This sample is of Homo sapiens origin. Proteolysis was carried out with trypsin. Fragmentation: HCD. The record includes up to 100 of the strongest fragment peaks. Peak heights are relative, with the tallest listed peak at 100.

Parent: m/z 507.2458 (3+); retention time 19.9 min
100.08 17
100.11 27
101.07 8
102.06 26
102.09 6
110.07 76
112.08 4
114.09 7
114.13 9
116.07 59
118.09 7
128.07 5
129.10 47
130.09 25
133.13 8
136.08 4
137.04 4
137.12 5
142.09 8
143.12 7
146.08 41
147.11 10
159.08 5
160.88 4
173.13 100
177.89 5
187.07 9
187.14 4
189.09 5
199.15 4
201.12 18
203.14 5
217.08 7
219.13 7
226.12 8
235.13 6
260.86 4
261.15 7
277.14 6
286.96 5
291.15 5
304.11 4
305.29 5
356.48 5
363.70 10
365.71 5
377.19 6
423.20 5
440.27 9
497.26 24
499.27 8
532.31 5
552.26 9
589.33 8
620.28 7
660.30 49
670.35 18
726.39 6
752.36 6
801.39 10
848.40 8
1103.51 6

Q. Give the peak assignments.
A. a2 (173.13), imm. H (110.07), y11++ (660.30), y1-H2O (129.10), imm. E (102.06), y1-NH3 (130.09), b2 (201.12), y5 (670.35), y1 (147.11), y6 (801.39), y3 (440.27), y9++ (552.26), imm. Q (101.07), y9 (1103.51), int(SES) (304.11)

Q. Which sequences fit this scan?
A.
1) TVSESSQMTEHRK	99%

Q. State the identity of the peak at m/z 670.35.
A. It is y5 at m/z 670.35: the last 5 residues (TEHRK), charge 1+.

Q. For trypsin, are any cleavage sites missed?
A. The enzyme failed to cut after R12, giving a count of 1.

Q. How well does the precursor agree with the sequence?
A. The calculated m/z is 507.2438, so the error is +3.9 ppm.

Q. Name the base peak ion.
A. The ion observed at m/z 173.13 is a2. It represents the first 2 residues (TV), charge 1+, minus CO.